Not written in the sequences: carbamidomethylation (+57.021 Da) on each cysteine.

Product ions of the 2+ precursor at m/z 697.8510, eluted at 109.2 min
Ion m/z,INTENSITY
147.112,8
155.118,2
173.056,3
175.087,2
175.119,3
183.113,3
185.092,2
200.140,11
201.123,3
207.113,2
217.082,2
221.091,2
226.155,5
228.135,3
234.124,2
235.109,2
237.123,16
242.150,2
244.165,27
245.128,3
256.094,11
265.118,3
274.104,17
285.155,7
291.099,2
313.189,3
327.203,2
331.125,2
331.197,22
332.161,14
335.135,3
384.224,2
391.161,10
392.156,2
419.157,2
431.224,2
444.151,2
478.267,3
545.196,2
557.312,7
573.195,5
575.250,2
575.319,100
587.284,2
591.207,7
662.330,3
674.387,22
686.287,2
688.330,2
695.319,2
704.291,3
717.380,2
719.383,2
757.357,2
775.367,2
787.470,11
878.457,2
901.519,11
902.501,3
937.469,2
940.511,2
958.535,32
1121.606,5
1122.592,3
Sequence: GDTYGNLVPFSPK
Probability: 99%
Alternatives: nothing close
PTMs: none; Chemical formula: C64H95N15O20; Matched intensity: 83%; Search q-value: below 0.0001; Protein: Fe(3+) dicitrate transport protein FecA (fecA, P13036); Residues: 654-666; Species: Escherichia coli; Observed mass: 1393.687 Da
Annotated peaks: y1 147.112; b2 173.056; int SP 185.092; int NL-CO 200.140; int FS-CO 207.113; int DT 217.082; int YG 221.091; y2-H2O 226.155; int NL 228.135; int FS 235.109; int TY-CO 237.123; y2 244.165; int PF 245.128; b3-H2O 256.094; int TY 265.118; b3 274.104; int GNL 285.155; y3-H2O 313.189; int NLV 327.203; y3 331.197; int PFS 332.161; int YGN 335.135; int GNLV 384.224; b4-H2O 419.157; y4 478.267; y5-H2O 557.312; y5 575.319; b6-NH3 591.207; y6 674.387; b7-NH3 704.291; y7 787.470; y8 901.519; y9 958.535; y10 1121.606

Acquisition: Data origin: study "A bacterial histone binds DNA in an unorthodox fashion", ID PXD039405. Sample conditions: organism: Bdellovibrio bacteriovorus; material: cells; extract: whole cell extract; method: Q Exactive, HCD, 120 min gradient. The proteins had been digested by trypsin. Fragmentation = HCD.